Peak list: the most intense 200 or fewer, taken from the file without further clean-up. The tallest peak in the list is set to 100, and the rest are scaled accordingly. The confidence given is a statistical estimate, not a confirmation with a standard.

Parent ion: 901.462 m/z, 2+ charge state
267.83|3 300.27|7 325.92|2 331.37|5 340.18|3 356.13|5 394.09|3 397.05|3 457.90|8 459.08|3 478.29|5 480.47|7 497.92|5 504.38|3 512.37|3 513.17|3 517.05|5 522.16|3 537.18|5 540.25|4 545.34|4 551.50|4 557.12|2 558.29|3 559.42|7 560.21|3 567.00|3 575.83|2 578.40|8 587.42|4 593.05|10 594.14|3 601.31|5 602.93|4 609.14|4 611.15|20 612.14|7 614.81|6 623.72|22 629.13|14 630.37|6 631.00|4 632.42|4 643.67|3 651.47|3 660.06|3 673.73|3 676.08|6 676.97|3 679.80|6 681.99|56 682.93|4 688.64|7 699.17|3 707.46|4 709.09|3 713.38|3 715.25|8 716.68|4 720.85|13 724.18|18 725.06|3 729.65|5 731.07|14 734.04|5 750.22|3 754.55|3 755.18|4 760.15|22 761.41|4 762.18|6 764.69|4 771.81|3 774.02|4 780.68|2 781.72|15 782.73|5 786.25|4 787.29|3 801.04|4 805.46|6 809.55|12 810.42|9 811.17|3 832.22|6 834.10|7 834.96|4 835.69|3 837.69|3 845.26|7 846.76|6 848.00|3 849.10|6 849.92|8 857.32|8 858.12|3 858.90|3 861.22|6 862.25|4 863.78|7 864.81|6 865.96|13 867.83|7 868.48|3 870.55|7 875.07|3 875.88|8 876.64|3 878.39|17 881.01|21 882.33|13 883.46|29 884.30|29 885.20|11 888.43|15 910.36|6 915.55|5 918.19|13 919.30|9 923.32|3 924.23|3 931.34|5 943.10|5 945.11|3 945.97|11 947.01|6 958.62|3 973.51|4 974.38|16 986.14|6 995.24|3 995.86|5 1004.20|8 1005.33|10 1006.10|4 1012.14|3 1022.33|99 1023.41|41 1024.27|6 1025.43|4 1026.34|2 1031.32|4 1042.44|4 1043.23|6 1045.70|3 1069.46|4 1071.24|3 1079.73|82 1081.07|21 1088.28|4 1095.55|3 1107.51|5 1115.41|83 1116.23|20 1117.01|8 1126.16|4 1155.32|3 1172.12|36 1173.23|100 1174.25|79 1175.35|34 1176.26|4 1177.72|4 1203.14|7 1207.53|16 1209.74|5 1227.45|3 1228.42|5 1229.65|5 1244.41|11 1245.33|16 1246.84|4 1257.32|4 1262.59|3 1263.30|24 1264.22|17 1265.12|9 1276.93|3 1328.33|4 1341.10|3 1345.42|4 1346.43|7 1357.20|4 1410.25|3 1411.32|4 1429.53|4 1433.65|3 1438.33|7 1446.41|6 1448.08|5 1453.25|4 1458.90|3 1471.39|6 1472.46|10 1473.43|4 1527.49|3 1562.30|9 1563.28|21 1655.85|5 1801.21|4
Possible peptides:
#1 EILTTAPASGTPSSGTPSK (firm, 99%)
Mods: none
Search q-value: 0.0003
From protein: ATP synthase subunit epsilon, mitochondrial (KP509_21G030000, A0A8T2SAL8)
Precursor neutral mass: 1800.909 Da
Residues whose order the peaks leave open: E1-L3, P7-A8, P12-K19
Peak labels:
ion	m/z
b3	356.13
b6-H2O	611.15
b6-H2O isotope	612.14
b6	629.13
y16++	724.18
y8	760.15
y9	861.22
y9 isotope	862.25
y10	918.19
y10 isotope	919.30
b10-H2O	923.32
y11	1005.33
b11	1042.44
y13	1173.23
y13 isotope	1174.25
y14	1244.41
y15	1345.42

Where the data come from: Species sampled: Ceratopteris richardii. Recorded for this sample: run type: fraction series; material: frond extract; extract: native extract, size exclusion chromatography. The protease here was trypsin. Instrument for these spectra: Orbitrap Fusion. Fragment masses are of low resolution, good to about 0.5 m/z.